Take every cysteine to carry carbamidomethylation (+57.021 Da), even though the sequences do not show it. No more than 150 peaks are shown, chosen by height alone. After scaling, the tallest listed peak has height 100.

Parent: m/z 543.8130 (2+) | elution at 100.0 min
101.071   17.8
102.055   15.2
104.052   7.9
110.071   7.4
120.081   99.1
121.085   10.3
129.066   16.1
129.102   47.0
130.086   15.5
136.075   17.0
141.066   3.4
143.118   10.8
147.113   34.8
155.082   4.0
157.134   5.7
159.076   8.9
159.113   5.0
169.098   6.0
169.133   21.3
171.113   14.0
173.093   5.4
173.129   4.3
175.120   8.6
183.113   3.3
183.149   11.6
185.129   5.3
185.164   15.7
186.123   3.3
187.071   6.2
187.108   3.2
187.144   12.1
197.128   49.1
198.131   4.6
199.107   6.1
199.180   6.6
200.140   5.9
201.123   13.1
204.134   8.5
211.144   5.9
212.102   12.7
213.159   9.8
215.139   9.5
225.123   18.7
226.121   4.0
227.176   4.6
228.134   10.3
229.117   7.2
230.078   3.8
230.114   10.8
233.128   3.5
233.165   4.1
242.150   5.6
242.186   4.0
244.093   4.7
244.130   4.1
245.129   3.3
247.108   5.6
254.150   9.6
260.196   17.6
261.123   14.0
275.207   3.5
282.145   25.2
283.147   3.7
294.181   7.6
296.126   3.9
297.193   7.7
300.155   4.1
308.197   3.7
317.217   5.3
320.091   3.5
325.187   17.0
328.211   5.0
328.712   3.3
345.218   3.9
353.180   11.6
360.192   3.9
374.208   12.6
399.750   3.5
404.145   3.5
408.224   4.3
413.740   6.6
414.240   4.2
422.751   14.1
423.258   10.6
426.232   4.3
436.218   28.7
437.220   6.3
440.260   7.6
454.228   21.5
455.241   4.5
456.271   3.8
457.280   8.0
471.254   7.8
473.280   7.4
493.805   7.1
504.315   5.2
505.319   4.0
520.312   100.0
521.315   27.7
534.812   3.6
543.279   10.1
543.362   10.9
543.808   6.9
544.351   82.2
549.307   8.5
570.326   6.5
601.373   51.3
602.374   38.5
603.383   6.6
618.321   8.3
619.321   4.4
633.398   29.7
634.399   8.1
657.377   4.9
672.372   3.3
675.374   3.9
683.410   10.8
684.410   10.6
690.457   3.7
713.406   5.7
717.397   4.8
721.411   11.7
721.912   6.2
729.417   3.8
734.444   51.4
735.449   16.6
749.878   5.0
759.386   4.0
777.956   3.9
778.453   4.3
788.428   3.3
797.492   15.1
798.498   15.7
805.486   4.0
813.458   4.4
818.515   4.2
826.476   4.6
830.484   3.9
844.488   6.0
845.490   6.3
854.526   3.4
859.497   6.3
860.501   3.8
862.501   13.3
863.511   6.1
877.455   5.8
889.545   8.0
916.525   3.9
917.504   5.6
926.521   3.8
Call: [Gln->pyro-Glu]-QIGATLPYLK (0.99)
Chemical formula: C52H83N11O14
Theoretical neutral mass: 1085.6121 Da
Precursor error: -0.6 ppm
Explained intensity: 41%
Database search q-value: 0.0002
Measured neutral mass: 1085.611 Da
Matched peaks: 101.071: immonium Q | 129.102: y1-H2O | 130.086: y1-NH3 | 136.075: immonium Y | 147.113: y1 | 197.128: a2 | 198.131: a2 isotope | 212.102: int GAT-H2O | 225.123: b2 | 230.114: int GAT | 242.150: int IGA | 242.186: y2-H2O | 254.150: a3 | 260.196: y2 | 282.145: b3 | 283.147: b3 isotope | 325.187: a4 | 353.180: b4 | 374.208: int LPY | 422.751: y8-H2O 2+ | 426.232: a5 | 436.218: b5-H2O | 437.220: b5-H2O isotope | 454.228: b5 | 520.312: y4 | 521.315: y4 isotope | 534.812: prec-H2O 2+ | 549.307: b6-H2O | 633.398: y5 | 634.399: y5 isotope | 734.444: y6 | 735.449: y6 isotope | 805.486: y7 | 844.488: y8-H2O | 845.490: y8-H2O isotope | 862.501: y8 | 863.511: y8 isotope
Apparently also in the isolation window: VIKDNLFPVPPLFK/3 at m/z 542.99, with 213.159: b2 | 294.181: y2 | 504.315: y4 | 570.326: b5 | 601.373: y5 | 683.410: b6 | 797.492: y7

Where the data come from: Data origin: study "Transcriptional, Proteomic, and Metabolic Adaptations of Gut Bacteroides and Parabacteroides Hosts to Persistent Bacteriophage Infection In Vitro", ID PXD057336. Proteins were proteolysed with trypsin. Fragmentation by HCD; spectra measured on Orbitrap Exploris 480.